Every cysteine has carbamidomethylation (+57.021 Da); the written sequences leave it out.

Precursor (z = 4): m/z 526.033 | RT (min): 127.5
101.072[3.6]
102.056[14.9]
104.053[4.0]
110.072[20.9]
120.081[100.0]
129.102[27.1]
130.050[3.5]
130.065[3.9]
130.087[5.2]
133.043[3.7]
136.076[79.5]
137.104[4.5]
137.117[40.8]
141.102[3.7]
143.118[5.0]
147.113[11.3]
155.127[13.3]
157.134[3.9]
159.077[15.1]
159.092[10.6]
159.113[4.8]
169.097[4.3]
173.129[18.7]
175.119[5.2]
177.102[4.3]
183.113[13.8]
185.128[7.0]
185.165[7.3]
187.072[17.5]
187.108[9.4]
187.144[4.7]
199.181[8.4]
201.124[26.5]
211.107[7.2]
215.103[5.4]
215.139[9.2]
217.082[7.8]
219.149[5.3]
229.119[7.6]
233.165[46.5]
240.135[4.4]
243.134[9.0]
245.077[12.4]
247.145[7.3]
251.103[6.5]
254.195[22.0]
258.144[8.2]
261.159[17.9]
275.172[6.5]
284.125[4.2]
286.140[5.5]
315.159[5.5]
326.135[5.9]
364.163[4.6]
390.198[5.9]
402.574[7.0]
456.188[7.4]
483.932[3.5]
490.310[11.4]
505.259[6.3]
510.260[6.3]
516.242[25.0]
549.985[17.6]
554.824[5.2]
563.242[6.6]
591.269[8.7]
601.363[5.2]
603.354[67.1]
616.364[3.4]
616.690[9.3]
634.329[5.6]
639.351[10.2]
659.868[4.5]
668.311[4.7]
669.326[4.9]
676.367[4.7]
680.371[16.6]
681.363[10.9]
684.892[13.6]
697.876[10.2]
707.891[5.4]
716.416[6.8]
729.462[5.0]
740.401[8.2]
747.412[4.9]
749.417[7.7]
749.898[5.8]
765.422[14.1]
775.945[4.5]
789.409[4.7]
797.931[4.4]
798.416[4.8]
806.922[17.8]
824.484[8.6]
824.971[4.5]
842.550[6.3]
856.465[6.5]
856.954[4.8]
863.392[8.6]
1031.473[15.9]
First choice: FLEVDEYPEHIKNLVQK
Confidence in the match: 0.99
Modifications: none; Molecular formula: C97H149N23O29; Backbone bonds with an ion: 13 of 16
Fragment annotation:
m/z 101.072: Q immonium
m/z 102.056: E immonium
m/z 110.072: H immonium
m/z 120.081: F immonium
m/z 129.102: y1-H2O+
m/z 130.087: y1-NH3+
m/z 136.076: Y immonium
m/z 147.113: y1+
m/z 187.108: int(VD-CO)
m/z 201.124: int(EV-CO)
m/z 211.107: int(EV-H2O)
m/z 215.103: int(VD)
m/z 215.139: int(LE-CO)
m/z 217.082: int(DE-CO)
m/z 229.119: int(EV)
m/z 233.165: a2+
m/z 243.134: int(LE)
m/z 245.077: int(DE)
m/z 258.144: y2-NH3+
m/z 261.159: b2+
m/z 275.172: y2+
m/z 364.163: int(PEH)
m/z 390.198: b3+
m/z 402.574: y10+++
m/z 490.310: y8++
m/z 554.824: y9++
m/z 601.363: y5+
m/z 603.354: y10++
m/z 676.367: y11-NH3++
m/z 684.892: y11++
m/z 729.462: y6+
m/z 740.401: y12-H2O++
m/z 749.417: y12++
m/z 798.416: y13-NH3++
m/z 806.922: y13++
m/z 842.550: y7+
m/z 856.465: y14++

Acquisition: Sample organism: Homo sapiens. Peptides were generated by digestion with trypsin. The data were collected using HCD fragmentation.